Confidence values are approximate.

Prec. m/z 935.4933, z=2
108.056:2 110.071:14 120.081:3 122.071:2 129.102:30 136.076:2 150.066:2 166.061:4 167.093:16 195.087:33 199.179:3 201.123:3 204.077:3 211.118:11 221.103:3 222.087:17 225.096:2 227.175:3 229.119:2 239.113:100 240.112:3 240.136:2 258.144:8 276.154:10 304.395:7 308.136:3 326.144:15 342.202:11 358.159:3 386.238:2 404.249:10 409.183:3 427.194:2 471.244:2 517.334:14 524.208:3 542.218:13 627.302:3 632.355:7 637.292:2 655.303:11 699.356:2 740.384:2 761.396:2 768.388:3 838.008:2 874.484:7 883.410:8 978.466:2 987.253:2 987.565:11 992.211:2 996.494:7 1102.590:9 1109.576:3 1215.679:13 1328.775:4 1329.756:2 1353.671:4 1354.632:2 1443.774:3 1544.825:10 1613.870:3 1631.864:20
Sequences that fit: {"THSTDILDLLEDLKEK": 0.50, "THSTDILDLLEDIKEK": 0.50}
Assignments, assuming the first:
- 239.113: b2
- 129.102: y1-H2O
- 1631.864: y14
- 326.144: b3
- 110.071: imm. H
- 517.334: y4
- 542.218: b5
- 1215.679: y10
- 655.303: b6
- 211.118: a2
- 987.565: y8
- 342.202: internal DIL
- 404.249: y3
- 276.154: y2
- 1544.825: y13
- 1102.590: y9
- 258.144: y2-H2O
- 883.410: b8
- 632.355: y5
- 874.484: y7
- 996.494: b9
- 1328.775: y11
- 308.136: b3-H2O
- 227.175: internal IL
- 524.208: b5-H2O
- 201.123: internal DI-CO
- 627.302: a6
- 199.179: internal IL-CO
- 221.103: b2-H2O
- 768.388: b7
- 358.159: internal LED
- 409.183: b4-H2O
- 1613.870: y14-H2O
- 1443.774: y12
- 1109.576: b10
- 229.119: internal DI
- 761.396: y6
- 427.194: b4
- 637.292: b6-H2O
- 386.238: y3-H2O
- 471.244: internal DLLE
- 225.096: internal HS

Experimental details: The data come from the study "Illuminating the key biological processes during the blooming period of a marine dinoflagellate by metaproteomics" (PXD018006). Organism: Prorocentrum donghaiense. Conditions of this sample: material: cells (field phytoplankton); setting: coastal sea, dinoflagellate bloom area; extract: tryptic peptides, high-pH reversed-phase fraction. The proteins underwent trypsin digestion. MS2 spectra: HCD, acquired on Q Exactive HF.